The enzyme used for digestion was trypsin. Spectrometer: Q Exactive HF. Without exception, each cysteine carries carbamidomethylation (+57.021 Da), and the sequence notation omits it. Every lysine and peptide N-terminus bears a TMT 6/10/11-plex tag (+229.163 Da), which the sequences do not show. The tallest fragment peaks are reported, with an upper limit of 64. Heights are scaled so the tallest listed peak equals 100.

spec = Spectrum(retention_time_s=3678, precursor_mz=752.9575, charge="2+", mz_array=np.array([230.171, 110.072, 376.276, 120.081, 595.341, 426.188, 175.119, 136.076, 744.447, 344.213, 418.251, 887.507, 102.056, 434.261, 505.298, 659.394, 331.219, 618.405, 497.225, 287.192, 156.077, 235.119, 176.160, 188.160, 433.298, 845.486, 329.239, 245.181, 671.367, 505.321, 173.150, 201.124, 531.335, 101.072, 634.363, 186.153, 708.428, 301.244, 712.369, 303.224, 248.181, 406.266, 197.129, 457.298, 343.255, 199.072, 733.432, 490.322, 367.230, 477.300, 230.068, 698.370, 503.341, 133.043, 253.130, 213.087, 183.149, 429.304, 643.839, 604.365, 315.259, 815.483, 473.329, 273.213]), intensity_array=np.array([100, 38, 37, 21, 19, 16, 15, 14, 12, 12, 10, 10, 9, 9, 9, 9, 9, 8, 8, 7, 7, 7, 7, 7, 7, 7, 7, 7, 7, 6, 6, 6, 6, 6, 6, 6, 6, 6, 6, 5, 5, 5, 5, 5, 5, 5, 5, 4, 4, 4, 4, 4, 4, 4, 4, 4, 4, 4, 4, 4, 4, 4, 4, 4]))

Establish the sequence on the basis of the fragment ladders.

The precursor's neutral mass is 1503.900 Da, given m/z 752.9575 and charge 2+.

Reading the y ions from the C-terminus, with water plus a proton (19.018) as the start:
y1 376.276: +357.258 = K(+229.16)
y2 505.321: +129.045 = E
y3 618.405: +113.084 = L/I
y4 733.432: +115.027 = D
MH+ minus the last y ion: 771.48 = an unassigned stretch

For the b series, read from the N-terminus and start from a proton (1.007):
b1 331.219: +330.212 = T with the terminal +229.16
b2 418.251: +87.032 = S
b3 531.335: +113.084 = L/I
b4 659.394: +128.059 = Q
b6 887.507: +228.113 = a gap that could be D + L/I, or E + V, or M + P
Final b -> MH+ less water: 599.39 = an unassigned stretch

Given the precursor mass, the b ion at 659.394 and the y ion at 733.432 break bonds that are 113.09 apart: L/I

The matched peptide is TSIQIDLEK, calculated mass 1503.891 Da. Telling L from I takes more than these masses.

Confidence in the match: 99%
Fragment annotation:
101.072 → immonium Q
102.056 → immonium E
230.171 → intact tag
303.224 → a1
331.219 → b1
376.276 → y1
418.251 → b2
503.341 → a3
505.321 → y2
531.335 → b3
618.405 → y3
659.394 → b4
733.432 → y4
744.447 → p-NH3²⁺
887.507 → b6
Probably co-isolated: HIDIHPENTHILDGNAADLQAECDAFEEK (5+, m/z 752.97): b3 595.341, y3 634.363, b4 708.428, b5 845.486